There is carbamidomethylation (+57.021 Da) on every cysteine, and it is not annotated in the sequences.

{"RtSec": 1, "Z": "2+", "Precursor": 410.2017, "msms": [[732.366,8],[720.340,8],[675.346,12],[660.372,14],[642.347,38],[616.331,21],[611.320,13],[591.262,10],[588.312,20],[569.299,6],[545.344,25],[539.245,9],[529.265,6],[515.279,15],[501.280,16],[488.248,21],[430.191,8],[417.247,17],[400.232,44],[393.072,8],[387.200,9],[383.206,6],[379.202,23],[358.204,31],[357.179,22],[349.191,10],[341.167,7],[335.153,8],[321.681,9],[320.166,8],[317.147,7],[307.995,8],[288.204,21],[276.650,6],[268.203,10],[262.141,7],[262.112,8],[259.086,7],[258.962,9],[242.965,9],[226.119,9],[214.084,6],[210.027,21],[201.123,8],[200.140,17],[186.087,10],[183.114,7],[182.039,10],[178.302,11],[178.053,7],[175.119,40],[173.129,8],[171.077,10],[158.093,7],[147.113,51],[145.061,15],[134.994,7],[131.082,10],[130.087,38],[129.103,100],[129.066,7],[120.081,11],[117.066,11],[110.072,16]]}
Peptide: SGSSTPQR [99%]
Formula: C31H54N12O14
Calculated monoisotopic mass: 818.3882 Da
Error: +0.7 ppm
Share of listed intensity explained: 19%
Bond coverage: 6 of 7
Order taken from the database: P6-Q7
Fragment ions: a2 at 117.066; b2 at 145.061; y1-NH3 at 158.093; y1 at 175.119; b3-H2O at 214.084; y3-NH3 at 383.206; y3 at 400.232; y4 at 501.280; y5 at 588.312; y6 at 675.346; y7 at 732.366

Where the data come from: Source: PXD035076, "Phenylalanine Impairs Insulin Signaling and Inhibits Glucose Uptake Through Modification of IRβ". Taxon: Homo sapiens. The study asks whether phenylalanine impairs insulin signalling by modifying the insulin receptor. FLAG-tagged insulin receptor was expressed in HepG2 cells grown without or with methyl-phenylalanine, immunoprecipitated and analysed by LC-MS/MS to detect phenylalanylation of lysine 1057/1079 of the receptor beta chain. Sample conditions: strain: HepG2; material: cells; genotype: ectopic expression of FLAG-tagged insulin receptor; extract: anti-FLAG immunoprecipitation of insulin receptor, on-bead trypsin digest. Proteins were digested with trypsin. Precursors were fragmented using HCD; instrument: Orbitrap Fusion Lumos.